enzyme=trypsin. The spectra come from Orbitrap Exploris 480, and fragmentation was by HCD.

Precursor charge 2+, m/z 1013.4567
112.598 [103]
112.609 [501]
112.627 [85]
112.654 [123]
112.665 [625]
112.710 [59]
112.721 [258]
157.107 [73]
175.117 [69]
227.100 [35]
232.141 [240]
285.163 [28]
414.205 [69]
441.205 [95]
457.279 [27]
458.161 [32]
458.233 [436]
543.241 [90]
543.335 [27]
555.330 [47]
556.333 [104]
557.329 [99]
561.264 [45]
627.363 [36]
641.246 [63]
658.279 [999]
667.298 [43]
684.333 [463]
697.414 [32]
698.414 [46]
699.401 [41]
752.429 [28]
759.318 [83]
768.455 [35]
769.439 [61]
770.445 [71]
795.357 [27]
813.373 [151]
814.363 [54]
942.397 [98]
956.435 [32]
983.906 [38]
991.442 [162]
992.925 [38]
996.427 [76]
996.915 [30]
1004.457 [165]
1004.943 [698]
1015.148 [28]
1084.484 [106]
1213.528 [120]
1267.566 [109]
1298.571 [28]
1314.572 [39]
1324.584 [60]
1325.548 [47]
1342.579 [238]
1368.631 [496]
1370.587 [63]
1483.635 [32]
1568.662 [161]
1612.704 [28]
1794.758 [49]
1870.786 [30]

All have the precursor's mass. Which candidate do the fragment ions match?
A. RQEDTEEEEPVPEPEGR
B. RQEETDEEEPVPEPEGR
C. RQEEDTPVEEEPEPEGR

C
Matches among the b and y ions: 12 for A, 13 for B and 18 for C.

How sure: near certain
Fragment matches: y1 (175.117), y2 (232.141), y4 (458.233), y6 (684.333), y7 (813.373), y11 (1267.566), y12 (1368.631), y13 (1483.635), y14 (1612.704), b2 (285.163), b3 (414.205), b5 (658.279), b6 (759.318), b9 (1084.484), b10 (1213.528), b11 (1342.579), b13 (1568.662), b15 (1794.758), y1-H2O (157.107), y4-NH3 (441.205), y6-NH3 (667.298), y7-H2O (795.357), b5-NH3 (641.246), b11-H2O (1324.584), b11-NH3 (1325.548), a11 (1314.572), prec-H2O²⁺ (1004.457), prec-NH3²⁺ (1004.943), internal EP (227.100)